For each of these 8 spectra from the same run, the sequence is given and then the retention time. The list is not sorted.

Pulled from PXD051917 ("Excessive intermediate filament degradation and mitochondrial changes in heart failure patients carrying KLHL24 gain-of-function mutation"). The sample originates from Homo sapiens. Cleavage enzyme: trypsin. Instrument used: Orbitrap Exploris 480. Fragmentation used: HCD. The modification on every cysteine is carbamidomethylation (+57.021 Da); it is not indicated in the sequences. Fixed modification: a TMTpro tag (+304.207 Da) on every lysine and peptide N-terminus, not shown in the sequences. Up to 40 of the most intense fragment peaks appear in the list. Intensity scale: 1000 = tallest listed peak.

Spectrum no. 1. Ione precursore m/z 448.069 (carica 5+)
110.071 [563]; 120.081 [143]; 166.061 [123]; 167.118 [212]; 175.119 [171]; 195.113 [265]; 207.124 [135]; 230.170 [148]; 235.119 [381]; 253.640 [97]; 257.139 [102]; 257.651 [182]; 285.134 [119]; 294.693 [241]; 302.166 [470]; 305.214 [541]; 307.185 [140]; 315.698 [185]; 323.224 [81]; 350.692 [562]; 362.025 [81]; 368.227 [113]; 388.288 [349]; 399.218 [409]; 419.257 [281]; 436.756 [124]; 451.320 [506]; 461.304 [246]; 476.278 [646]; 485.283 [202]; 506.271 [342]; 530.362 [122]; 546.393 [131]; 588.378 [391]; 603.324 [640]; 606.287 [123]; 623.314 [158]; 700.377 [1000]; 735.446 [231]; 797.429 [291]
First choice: NGM[Oxidation]VLKPHFHK (0.99)
Marked peaks:
476.28 b2
110.07 imm(H)
305.21 whole tag
451.32 y1
588.38 y2
419.26 b1
294.69 y2++
735.45 y3
485.28 y5++
623.31 b3
120.08 imm(F)
436.76 y4++
606.29 b3-NH3
368.23 y3++
Retention time: 72.3 min

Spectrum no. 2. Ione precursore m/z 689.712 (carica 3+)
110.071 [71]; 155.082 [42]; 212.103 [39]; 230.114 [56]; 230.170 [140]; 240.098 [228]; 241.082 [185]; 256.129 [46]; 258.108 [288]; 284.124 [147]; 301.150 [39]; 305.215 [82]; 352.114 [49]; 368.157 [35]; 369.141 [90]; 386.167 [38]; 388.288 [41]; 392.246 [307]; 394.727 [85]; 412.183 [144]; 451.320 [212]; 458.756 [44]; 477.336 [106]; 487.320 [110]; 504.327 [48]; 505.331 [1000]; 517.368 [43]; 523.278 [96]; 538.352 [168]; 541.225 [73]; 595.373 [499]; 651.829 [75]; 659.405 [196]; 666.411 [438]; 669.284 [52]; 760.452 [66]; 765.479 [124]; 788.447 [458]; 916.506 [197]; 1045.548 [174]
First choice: SLPGEQEQEVAGSK (0.99)
Marked peaks:
505.33 b2
595.37 y3
788.45 b5
666.41 y4
392.25 b1
258.11 internal-EQ
240.10 internal-EQ-H2O
451.32 y1
916.51 b6
659.41 b4
1045.55 b7
538.35 y2
284.12 internal-PGE
412.18 internal-PGEQ
765.48 y5
487.32 b2-H2O
477.34 a2
305.22 whole tag
541.23 internal-PGEQE
760.45 a5
230.11 internal-EQ-CO
669.28 internal-PGEQEQ
155.08 internal-PG
386.17 internal-QEQ
368.16 internal-QEQ-H2O
Retention time: 75.7 min

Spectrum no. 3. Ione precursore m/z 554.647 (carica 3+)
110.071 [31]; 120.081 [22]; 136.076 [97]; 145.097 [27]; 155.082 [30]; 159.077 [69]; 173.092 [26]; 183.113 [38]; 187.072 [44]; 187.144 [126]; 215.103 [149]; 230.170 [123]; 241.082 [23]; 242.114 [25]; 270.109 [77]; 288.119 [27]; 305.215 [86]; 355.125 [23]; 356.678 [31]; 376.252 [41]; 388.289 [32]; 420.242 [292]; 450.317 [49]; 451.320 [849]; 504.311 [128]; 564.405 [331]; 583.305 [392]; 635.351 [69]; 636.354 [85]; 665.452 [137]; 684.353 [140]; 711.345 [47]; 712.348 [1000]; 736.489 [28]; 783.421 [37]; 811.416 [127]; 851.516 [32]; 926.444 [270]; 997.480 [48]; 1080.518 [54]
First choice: DYEVDATLK (0.99)
Marked peaks:
712.35 b3
451.32 y1
583.31 b2
564.41 y2
420.24 b1
926.44 b5
215.10 internal-VD
684.35 a3
665.45 y3
811.42 b4
136.08 imm(Y)
305.22 whole tag
270.11 internal-DAT-H2O
159.08 internal-DA-CO
1080.52 b7-H2O
997.48 b6
187.07 internal-DA
783.42 a4
851.52 y5
155.08 internal-AT-H2O
736.49 y4
288.12 internal-DAT
145.10 internal-AT-CO
173.09 internal-AT
Retention time: 86.4 min

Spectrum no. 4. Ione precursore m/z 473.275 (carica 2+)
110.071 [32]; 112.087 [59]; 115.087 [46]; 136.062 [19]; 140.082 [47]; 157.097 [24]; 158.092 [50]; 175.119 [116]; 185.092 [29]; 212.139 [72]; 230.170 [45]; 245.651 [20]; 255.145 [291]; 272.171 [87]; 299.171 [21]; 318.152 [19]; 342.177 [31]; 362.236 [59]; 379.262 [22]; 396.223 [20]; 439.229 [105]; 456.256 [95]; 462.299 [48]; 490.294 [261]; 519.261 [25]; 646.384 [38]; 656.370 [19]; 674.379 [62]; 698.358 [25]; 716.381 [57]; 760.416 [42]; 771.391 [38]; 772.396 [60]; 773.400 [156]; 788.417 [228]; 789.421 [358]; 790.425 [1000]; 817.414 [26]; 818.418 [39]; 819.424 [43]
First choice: GAGPSPR (0.98)
Marked peaks:
255.15 y2-NH3
490.29 b3
175.12 y1
439.23 y4-NH3
456.26 y4
272.17 y2
674.38 b5
112.09 imm(R-NH3)
362.24 b1
158.09 y1-NH3
462.30 a3
646.38 a5
342.18 y3-NH3
656.37 b5-H2O
Retention time: 34.0 min

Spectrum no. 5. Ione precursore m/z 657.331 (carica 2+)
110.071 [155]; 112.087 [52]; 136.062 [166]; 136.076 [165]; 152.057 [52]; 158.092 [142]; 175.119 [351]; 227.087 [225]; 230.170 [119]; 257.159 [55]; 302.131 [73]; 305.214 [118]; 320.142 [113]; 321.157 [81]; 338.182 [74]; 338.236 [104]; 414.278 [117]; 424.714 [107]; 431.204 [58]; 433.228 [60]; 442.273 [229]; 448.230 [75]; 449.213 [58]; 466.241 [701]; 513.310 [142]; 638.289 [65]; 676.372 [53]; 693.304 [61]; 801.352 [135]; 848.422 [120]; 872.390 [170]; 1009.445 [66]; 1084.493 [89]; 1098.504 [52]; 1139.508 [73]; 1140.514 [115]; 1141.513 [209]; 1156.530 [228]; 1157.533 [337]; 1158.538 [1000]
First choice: HAYGDQYR (0.99)
Marked peaks:
466.24 y3
175.12 y1
442.27 b1
872.39 y7
136.08 imm(Y)
110.07 imm(H)
158.09 y1-NH3
513.31 b2
801.35 y6
848.42 b5
305.21 whole tag
414.28 a1
424.71 b5++
321.16 y2-NH3
448.23 y3-H2O
338.18 y2
638.29 y5
449.21 y3-NH3
676.37 b3
112.09 imm(R-NH3)
Retention time: 41.8 min

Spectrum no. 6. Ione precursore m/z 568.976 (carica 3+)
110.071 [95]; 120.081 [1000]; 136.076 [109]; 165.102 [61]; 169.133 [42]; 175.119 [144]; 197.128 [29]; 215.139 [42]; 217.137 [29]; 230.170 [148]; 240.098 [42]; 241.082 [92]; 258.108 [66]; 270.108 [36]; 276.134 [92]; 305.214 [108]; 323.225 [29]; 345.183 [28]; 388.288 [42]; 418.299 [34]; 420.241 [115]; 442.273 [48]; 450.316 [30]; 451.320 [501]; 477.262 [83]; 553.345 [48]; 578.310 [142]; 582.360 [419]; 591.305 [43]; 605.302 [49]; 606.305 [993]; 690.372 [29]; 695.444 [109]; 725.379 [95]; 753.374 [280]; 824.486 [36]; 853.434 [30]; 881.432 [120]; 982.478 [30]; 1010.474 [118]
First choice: DGEFQELMK (0.99)
Marked peaks:
120.08 imm(F)
606.31 b3
451.32 y1
582.36 y2
753.37 b4
578.31 a3
881.43 b5
1010.47 b6
420.24 b1
695.44 y3
305.21 whole tag
725.38 a4
276.13 internal-FQ
477.26 b2
258.11 internal-QE
240.10 internal-QE-H2O
824.49 y4
982.48 a6
853.43 a5
Retention time: 97.1 min

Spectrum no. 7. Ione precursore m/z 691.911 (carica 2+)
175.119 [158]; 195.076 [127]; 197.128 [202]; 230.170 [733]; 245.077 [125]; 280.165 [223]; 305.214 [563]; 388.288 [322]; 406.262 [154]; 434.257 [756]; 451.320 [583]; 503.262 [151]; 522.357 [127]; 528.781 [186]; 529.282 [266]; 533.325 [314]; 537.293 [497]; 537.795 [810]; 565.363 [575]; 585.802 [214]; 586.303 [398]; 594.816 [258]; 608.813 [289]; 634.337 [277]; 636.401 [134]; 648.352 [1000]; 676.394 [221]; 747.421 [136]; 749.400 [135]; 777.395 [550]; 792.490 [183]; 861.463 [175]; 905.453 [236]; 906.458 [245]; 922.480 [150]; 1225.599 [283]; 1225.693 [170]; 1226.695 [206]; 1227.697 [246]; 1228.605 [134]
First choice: EAELNAK (0.98)
Marked peaks:
434.26 b1
451.32 y1
305.21 whole tag
634.34 b3
861.46 b5
406.26 a1
747.42 b4
636.40 y3
522.36 y2
Retention time: 67.0 min

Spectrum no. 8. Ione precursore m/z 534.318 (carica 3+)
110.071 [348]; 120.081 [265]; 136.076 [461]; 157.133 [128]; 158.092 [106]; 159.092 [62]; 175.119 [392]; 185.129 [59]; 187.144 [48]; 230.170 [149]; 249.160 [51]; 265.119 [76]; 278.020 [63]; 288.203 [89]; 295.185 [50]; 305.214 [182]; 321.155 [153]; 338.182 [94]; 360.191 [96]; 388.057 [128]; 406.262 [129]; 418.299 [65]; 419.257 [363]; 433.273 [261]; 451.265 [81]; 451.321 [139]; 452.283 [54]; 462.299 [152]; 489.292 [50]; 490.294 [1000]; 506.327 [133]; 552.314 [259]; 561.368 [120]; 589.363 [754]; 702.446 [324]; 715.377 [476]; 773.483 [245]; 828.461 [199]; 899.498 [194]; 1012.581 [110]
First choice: NAVLAIYTIYR (0.99)
Marked peaks:
490.29 b2
589.36 b3
715.38 y5
136.08 imm(Y)
175.12 y1
419.26 b1
702.45 b4
552.31 y4
773.48 b5
828.46 y6
899.50 y7
305.21 whole tag
321.16 y2-NH3
462.30 a2
157.13 internal-LA-CO
561.37 a3
1012.58 y8
158.09 y1-NH3
338.18 y2
451.27 y3
265.12 internal-YT
185.13 internal-LA
Retention time: 115.5 min